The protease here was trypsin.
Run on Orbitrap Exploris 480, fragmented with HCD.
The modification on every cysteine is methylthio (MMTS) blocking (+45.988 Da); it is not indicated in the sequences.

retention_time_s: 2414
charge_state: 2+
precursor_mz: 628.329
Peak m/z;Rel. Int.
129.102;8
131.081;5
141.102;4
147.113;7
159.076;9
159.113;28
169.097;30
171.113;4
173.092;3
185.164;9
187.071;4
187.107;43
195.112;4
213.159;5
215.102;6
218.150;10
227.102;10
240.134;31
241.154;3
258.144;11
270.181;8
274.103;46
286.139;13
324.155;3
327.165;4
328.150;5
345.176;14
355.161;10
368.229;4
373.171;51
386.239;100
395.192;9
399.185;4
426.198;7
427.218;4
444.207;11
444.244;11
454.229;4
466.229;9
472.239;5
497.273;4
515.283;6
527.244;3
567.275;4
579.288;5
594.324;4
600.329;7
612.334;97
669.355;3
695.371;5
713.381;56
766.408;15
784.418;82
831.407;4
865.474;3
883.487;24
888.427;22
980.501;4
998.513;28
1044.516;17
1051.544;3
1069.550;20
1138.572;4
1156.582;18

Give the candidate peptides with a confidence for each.
- VSADVATPEPAAK, probability 99%

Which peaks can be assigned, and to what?
y1-H2O 129.102, int(SA-CO) 131.081, y1 147.113, int(SA) 159.076, a2 159.113, b2-H2O 169.097, int(VA) 171.113, int(AT) 173.092, int(AD) 187.071, b2 187.107, int(DV) 215.102, y2 218.150, int(PE) 227.102, b3-H2O 240.134, b3 258.144, int(SAD) 274.103, int(ADV) 286.139, int(PEP) 324.155, int(TPE) 328.150, a4 345.176, b4-H2O 355.161, y4-H2O 368.229, b4 373.171, y4 386.239, int(PEPA) 395.192, int(ATPE) 399.185, a5 444.244, b5-H2O 454.229, int(PEPAA) 466.229, b5 472.239, y5-H2O 497.273, y5 515.283, y6-H2O 594.324, y6 612.334, y7-H2O 695.371, y7 713.381, y8-H2O 766.408, y8 784.418, y9-H2O 865.474, y9 883.487, y10-H2O 980.501, y10 998.513, y11-H2O 1051.544, y11 1069.550, y12-H2O 1138.572, y12 1156.582

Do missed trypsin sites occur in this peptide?
None.

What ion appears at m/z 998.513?
The peak at m/z 998.513 is assigned to y10, which represents the last 10 residues (DVATPEPAAK), charge 1+.